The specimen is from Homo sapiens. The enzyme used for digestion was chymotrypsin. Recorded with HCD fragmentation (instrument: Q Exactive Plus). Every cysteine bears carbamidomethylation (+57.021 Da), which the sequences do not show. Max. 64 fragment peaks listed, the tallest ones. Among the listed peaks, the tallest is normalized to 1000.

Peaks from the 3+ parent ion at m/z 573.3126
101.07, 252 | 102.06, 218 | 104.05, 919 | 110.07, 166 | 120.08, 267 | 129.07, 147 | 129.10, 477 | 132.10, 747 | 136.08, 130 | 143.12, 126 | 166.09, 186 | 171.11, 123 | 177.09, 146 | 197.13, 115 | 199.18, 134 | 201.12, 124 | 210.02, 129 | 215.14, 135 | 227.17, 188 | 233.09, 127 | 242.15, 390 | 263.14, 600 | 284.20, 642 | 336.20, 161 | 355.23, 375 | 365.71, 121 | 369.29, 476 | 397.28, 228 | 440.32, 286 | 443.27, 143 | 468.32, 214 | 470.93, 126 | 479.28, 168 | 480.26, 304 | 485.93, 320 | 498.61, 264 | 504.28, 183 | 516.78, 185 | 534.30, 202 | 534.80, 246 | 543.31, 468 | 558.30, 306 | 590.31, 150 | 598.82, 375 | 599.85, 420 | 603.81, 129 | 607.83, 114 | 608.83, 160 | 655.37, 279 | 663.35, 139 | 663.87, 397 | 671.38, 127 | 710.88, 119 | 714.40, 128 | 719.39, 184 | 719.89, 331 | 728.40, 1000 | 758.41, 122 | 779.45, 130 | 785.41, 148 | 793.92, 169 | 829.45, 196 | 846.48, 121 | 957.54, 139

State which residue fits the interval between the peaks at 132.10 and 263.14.
With a residue mass of 131.04, methionine (M) matches the gap of 131.04.

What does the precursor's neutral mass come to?
1716.916 Da, obtained as 3 × (m/z − 1.00728).

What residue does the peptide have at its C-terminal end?
Leucine or isoleucine (L/I).

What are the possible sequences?
RGTKDLSAKQLQEML, 99%

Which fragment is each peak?
132.10 [y(1)] | 263.14 [y(2)] | 443.27 [b(4)] | 558.30 [b(5)] | 671.38 [b(6)] | 336.20 [b(6)²⁺] | 758.41 [b(7)] | 829.45 [b(8)] | 957.54 [b(9)] | 479.28 [b(9)²⁺] | 543.31 [b(10)²⁺] | 599.85 [b(11)²⁺] | 663.87 [b(12)²⁺] | 728.40 [b(13)²⁺] | 793.92 [b(14)²⁺] | 534.30 [b(10)-H2O²⁺] | 534.80 [b(10)-NH3²⁺] | 655.37 [b(12)-NH3²⁺] | 719.39 [b(13)-H2O²⁺] | 719.89 [b(13)-NH3²⁺] | 201.12 [internal LS] | 242.15 [internal QL] | 101.07 [immonium Q] | 102.06 [immonium E] | 104.05 [immonium M]

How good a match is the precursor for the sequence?
Theoretical m/z = 573.3137, thus error = -1.9 ppm.

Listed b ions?
b4, b5, b6, b7, b8, b9, b10, b11, b12, b13 and b14.

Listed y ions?
y1 and y2.